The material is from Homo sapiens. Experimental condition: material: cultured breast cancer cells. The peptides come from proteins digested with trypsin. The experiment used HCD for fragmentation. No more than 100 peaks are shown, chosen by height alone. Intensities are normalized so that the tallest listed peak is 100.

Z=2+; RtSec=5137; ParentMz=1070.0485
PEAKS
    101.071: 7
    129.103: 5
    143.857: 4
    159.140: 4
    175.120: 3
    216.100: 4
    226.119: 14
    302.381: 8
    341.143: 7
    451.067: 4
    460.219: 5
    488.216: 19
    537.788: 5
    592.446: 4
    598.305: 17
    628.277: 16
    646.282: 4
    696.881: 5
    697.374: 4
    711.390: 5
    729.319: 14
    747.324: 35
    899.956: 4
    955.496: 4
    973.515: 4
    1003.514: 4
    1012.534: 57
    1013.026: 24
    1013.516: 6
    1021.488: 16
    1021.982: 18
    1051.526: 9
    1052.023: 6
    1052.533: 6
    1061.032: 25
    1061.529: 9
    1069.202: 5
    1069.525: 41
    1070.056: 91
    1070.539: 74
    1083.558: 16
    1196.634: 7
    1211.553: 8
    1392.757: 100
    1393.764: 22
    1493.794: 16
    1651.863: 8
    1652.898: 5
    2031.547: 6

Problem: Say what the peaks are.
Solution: 101.071 imm(Q), 175.120 y1, 216.100 internal-QS, 226.119 internal-PQ, 341.143 b3, 460.219 a4, 488.216 b4, 598.305 y5, 628.277 b6-H2O, 646.282 b6, 696.881 y13++, 711.390 y6, 729.319 b7-H2O, 747.324 b7, 955.496 y18-NH3++, 1003.514 y19-H2O++, 1012.534 y9, 1061.032 parent-H2O++, 1061.529 parent-H2O++ iso1, 1083.558 y10, 1196.634 y11, 1392.757 y13, 1393.764 y13 iso1, 1493.794 y14, 1651.863 y16

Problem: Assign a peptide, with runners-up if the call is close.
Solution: DPQFSATPVLASDVIHAQSR
Est. probability: 99%

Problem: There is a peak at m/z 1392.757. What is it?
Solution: m/z 1392.757 = y13; the last 13 residues (PVLASDVIHAQSR), charge 1+.

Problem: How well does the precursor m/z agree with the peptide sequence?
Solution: The m/z should be 1070.0451 in theory, so the error is +3.2 ppm.

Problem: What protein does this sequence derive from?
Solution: Serine/threonine-protein kinase MRCK gamma (CDC42BPG, Q6DT37), residues 1003 to 1022.

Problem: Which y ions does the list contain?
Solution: y1, y5, y6, y9, y10, y11, y13, y14 and y16.